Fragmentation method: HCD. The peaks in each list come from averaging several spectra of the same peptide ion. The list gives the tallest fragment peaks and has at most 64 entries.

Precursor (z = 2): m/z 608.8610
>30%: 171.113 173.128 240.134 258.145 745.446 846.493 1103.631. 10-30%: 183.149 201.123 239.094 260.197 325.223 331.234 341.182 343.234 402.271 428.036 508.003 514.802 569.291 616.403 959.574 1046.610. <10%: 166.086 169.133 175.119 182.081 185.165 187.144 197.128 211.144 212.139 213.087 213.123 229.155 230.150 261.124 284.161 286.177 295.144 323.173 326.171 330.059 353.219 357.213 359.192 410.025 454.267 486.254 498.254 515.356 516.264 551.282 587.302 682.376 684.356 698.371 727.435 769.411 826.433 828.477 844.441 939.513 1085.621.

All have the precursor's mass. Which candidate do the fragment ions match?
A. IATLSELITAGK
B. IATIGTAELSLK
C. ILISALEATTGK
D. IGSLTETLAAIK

D. Series b and y, matched ions: 2 for A, 3 for B, 1 for C and 12 for D.

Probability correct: 99%
Fragment annotation:
mz,ion
846.493,y8+
1103.631,y11+
258.145,b3+
171.113,b2+
240.134,b3-H2O+
745.446,y7+
173.128,int(SL-CO)
616.403,y6+
1046.610,y10+
514.802,y10-H2O++
402.271,y4+
331.234,y3+
201.123,int(SL)
959.574,y9+
260.197,y2+
515.356,y5+
1085.621,y11-H2O+
353.219,b4-H2O+
828.477,y8-H2O+
939.513,b10-H2O+
357.213,int(TLAA)
684.356,b7-H2O+
230.150,a3+
727.435,y7-H2O+
359.192,int(GSLT)
454.267,b5-H2O+
286.177,int(TLA)